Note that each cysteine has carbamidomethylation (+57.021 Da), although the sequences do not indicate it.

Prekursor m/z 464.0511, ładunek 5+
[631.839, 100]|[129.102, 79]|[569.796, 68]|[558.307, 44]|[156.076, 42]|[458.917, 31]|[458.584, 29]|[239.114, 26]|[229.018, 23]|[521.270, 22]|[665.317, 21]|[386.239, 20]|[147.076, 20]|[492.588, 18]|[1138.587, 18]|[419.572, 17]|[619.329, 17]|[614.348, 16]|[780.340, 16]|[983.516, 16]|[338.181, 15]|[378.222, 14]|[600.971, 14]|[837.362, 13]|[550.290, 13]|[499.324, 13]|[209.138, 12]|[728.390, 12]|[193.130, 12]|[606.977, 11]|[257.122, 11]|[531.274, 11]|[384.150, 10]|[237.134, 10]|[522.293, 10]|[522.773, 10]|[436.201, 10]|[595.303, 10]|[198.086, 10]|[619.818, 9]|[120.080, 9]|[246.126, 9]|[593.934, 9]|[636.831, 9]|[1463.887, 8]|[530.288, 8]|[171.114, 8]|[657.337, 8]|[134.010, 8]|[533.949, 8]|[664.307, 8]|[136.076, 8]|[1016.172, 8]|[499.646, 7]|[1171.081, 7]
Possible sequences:
1) KIGSLDNITHVPGGGN[Deamidated]KKIETH (90%)
Formula: C100H166N30O33; Calculated mass: 2315.2234 Da; Cleavages seen: 11 of 21; Taxon: Homo sapiens; Order not fixed by the main ion series: K1-S4, T9-H10, G13-N16, K17-E20
Labelled peaks:
[631.839, 100] ?|[129.102, 79] ?|[569.796, 68] y11++|[558.307, 44] ?|[156.076, 42] y1|[458.917, 31] ?|[458.584, 29] ?|[239.114, 26] y2-H2O|[229.018, 23] ?|[521.270, 22] y10++|[665.317, 21] ?|[386.239, 20] b4|[147.076, 20] ?|[492.588, 18] y14+++|[1138.587, 18] y11|[419.572, 17] ?|[619.329, 17] y12++|[614.348, 16] b6|[780.340, 16] ?|[983.516, 16] ?|[338.181, 15] internal-THV|[378.222, 14] y6++|[600.971, 14] ?|[837.362, 13] ?|[550.290, 13] ?|[499.324, 13] b5|[209.138, 12] ?|[728.390, 12] b7|[193.130, 12] ?|[606.977, 11] ?|[257.122, 11] y2|[531.274, 11] ?|[384.150, 10] internal-PGGGN[Deamidated]|[237.134, 10] ?|[522.293, 10] ?|[522.773, 10] ?|[436.201, 10] ?|[595.303, 10] ?|[198.086, 10] ?|[619.818, 9] ?|[120.080, 9] ?|[246.126, 9] ?|[593.934, 9] ?|[636.831, 9] ?|[1463.887, 8] ?|[530.288, 8] y15+++|[171.114, 8] ?|[657.337, 8] ?|[134.010, 8] ?|[533.949, 8] ?|[664.307, 8] ?|[136.076, 8] ?|[1016.172, 8] ?|[499.646, 7] ?|[1171.081, 7] ?

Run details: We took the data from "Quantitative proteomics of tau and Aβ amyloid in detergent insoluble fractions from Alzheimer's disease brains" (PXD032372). The sample material stems from Homo sapiens. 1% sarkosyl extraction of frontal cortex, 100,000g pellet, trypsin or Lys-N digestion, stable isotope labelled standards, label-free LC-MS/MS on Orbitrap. Sample conditions: material: frontal cortex; clinical group: Alzheimer's disease. The peptides result from digestion with Lys-N. Recorded with HCD fragmentation (instrument: Orbitrap Eclipse).